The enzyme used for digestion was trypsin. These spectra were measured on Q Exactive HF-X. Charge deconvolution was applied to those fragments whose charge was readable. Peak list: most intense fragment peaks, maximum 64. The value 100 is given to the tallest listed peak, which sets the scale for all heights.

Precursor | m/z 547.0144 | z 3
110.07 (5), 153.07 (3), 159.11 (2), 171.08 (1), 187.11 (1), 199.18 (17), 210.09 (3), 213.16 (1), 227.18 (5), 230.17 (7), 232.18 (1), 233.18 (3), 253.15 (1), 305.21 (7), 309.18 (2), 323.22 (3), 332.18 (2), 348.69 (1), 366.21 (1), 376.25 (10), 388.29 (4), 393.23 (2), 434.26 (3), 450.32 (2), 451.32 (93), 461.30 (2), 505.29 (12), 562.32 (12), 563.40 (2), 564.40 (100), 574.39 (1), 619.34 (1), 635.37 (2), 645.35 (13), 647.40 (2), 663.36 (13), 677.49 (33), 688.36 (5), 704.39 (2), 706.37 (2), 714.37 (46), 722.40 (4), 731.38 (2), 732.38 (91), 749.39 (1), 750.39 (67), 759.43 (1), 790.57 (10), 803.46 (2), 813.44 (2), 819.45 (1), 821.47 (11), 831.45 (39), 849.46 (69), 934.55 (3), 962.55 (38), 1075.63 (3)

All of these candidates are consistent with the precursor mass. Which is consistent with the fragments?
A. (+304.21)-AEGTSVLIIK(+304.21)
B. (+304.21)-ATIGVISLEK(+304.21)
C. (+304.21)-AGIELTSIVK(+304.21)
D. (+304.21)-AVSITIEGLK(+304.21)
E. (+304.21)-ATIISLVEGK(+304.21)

A = (+304.21)-AEGTSVLIIK(+304.21). Matches among the b and y ions: 12 for A, 3 for B, 2 for C, 4 for D and 2 for E.

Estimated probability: 99%
Assignments: internal SV-CO at 159.11, internal SV at 187.11, internal LI-CO at 199.18, internal VL at 213.16, internal LI at 227.18, tag ion at 305.21, b1 at 376.25, y1 at 451.32, b2 at 505.29, b3 at 562.32, y2 at 564.40, a4 at 635.37, b4-H2O at 645.35, b4 at 663.36, y3 at 677.49, a5 at 722.40, b5-H2O at 732.38, b5 at 750.39, y4 at 790.57, a6 at 821.47, b6-H2O at 831.45, b6 at 849.46, a7 at 934.55, b7 at 962.55, b8 at 1075.63